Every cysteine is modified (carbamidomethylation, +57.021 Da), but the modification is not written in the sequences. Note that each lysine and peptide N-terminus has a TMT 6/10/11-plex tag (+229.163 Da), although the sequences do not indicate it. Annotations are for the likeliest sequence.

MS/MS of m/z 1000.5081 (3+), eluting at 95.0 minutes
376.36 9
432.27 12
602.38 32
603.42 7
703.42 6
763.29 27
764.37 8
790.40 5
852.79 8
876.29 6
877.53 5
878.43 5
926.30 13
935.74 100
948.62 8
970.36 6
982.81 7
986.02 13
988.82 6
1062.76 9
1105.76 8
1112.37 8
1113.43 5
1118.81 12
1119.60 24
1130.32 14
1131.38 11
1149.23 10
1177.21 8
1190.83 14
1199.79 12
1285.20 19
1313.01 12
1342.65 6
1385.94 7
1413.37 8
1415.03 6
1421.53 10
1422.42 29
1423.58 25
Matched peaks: 376.36 is y1 | 432.27 is b2 | 602.38 is y3 | 603.42 is y3 iso1 | 703.42 is y4 | 763.29 is b5 | 764.37 is b5 iso1 | 790.40 is y5 | 852.79 is y11(2+) | 876.29 is b6 | 926.30 is y12(2+) or b12-H2O(2+) | 935.74 is b12(2+) | 982.81 is y13(2+) | 1062.76 is y14(2+) | 1105.76 is b15(2+) | 1130.32 is y8 | 1131.38 is y8 iso1 | 1149.23 is b16(2+) | 1190.83 is b17-H2O(2+) | 1199.79 is b17(2+) | 1313.01 is b19(2+) | 1342.65 is y19(2+)
Ranking:
  SDSEDICLFTKDEPNSTPEK | 0.99
Chemical formula: C120[13C]12H210N27[15N]3O46S
Matched intensity: 62%
Backbone bonds with an ion: 11 of 19
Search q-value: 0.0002
Protein match: Ribosomal L1 domain-containing protein 1 (RSL1D1, O76021)
Precursor neutral mass: 2998.502 Da

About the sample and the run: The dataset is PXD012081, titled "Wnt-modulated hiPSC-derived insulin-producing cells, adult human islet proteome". In terms of species, the sample is from Homo sapiens. Experimental condition: run type: fraction series; material: hiPSC-derived pancreatic endocrine cells and adult pancreatic islets (mixed in TMT pool); extract: basic pH reversed-phase peptide fraction. The protein sample was treated with trypsin for digestion. MS2 spectra: CID, acquired on Orbitrap Fusion. Fragment m/z values are accurate only to about 0.5.